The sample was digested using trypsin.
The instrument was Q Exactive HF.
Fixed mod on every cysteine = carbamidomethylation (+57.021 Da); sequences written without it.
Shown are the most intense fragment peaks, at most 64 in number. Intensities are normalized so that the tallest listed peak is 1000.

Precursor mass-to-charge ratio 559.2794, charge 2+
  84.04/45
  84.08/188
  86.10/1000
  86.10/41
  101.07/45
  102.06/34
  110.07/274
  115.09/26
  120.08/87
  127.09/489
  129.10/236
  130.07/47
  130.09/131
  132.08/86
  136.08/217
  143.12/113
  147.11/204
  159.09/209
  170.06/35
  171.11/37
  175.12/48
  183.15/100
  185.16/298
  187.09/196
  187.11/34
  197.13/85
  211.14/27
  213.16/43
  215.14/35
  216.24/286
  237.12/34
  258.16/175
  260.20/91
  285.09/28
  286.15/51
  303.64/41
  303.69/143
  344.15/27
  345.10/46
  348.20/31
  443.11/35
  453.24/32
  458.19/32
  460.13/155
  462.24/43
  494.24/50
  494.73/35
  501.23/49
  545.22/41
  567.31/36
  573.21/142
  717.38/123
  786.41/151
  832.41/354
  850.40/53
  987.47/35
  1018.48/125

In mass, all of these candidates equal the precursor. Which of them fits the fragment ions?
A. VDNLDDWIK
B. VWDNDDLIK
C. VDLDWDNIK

Answer: B, VWDNDDLIK.

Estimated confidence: almost certain
Peak labels: 147.11 = y1, 260.20 = y2, 717.38 = y6, 832.41 = y7, 1018.48 = y8, 286.15 = b2, 129.10 = y1-H2O, 130.09 = y1-NH3, 501.23 = y8-NH3²⁺, 258.16 = a2, 345.10 = int. DND, 458.19 = int. NDDL, 460.13 = int. DNDD, 84.08 = Imm-K-NH3, 86.10 = Imm-L/I, 159.09 = Imm-W